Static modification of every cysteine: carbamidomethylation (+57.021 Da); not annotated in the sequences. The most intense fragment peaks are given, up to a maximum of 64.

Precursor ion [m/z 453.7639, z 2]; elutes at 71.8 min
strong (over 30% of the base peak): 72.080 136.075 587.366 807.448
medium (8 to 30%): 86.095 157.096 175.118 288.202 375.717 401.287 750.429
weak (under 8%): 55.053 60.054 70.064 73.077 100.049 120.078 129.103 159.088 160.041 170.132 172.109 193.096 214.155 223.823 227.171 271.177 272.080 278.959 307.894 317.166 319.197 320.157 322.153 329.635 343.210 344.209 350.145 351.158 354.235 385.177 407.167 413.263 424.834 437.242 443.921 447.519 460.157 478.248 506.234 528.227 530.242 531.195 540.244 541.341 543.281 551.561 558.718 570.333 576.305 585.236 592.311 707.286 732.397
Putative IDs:
1) VGYWILR 99%
Monoisotopic mass: 905.5123 Da | Backbone bonds with an ion: 6 of 6 | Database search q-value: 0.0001 | Residues whose order the peaks leave open: none
Fragment assignments: y1+ at 175.118 | y2+ at 288.202 | y3+ at 401.287 | y4+ at 587.366 | y5+ at 750.429 | y5++ at 375.717 | y6+ at 807.448 | b2+ at 157.096 | b3+ at 320.157 | b4+ at 506.234 | b6+ at 732.397 | y2-NH3+ at 271.177 | y4-NH3+ at 570.333 | a2+ at 129.103 | internal YW-CO at 322.153 | internal YW at 350.145 | internal GYW at 407.167 | immonium V at 72.080 | immonium L/I at 86.095 | immonium Y at 136.075

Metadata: Origin (species): Haloferax mediterranei ATCC 33500. Cleavage enzyme: trypsin. The peptide ions were fragmented by CID.